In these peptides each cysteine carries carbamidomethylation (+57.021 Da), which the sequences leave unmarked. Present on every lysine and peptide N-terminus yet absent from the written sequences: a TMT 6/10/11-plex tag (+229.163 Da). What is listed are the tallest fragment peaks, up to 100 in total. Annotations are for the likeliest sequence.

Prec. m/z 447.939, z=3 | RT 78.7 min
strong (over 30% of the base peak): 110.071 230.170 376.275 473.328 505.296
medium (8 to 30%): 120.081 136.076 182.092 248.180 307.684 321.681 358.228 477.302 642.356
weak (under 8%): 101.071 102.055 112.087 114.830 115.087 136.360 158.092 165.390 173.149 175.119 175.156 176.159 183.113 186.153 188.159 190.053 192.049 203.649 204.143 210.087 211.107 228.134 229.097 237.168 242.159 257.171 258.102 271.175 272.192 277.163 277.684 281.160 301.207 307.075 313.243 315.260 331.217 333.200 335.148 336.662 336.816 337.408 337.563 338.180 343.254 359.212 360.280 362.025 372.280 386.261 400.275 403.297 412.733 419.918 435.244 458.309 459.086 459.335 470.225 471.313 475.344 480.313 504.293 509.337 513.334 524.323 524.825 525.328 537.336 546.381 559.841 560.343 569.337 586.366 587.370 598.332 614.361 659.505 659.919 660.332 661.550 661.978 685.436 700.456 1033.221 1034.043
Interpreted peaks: 110.071 H immonium | 505.296 b3 | 230.170 cleaved tag | 376.275 y1 | 473.328 y2 | 477.302 a3 | 321.681 b4 2+ | 358.228 b2 | 120.081 F immonium | 642.356 b4 | 614.361 a4 | 587.370 y3 | 237.168 y2 2+ | 301.207 b1 | 700.456 y4 | 435.244 b6 2+ | 228.134 int LN
Candidate: AGFHLNPK
Est. probability: 0.99
Modifications: only the fixed ones | Calculated mass: 1340.7971 Da | Explained intensity: 62% | Bond coverage: 7 of 7 | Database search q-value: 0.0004 | Protein: Granule associated Rac and RHOG effector 1 (Garre1, Q8C5X1) | Residues: 296-303 | Order not shown by the fragments: none

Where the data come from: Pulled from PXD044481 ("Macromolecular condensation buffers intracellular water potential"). Organism: Mus musculus. Conditions of this sample: material: primary lung fibroblasts; tmt channels: control, hypoosmotic, hyperosmotic, low temperature, high temperature (duplicates) mixed in one run. The proteins were cleaved with trypsin. Tandem mass spectra were obtained on Q Exactive by means of HCD fragmentation.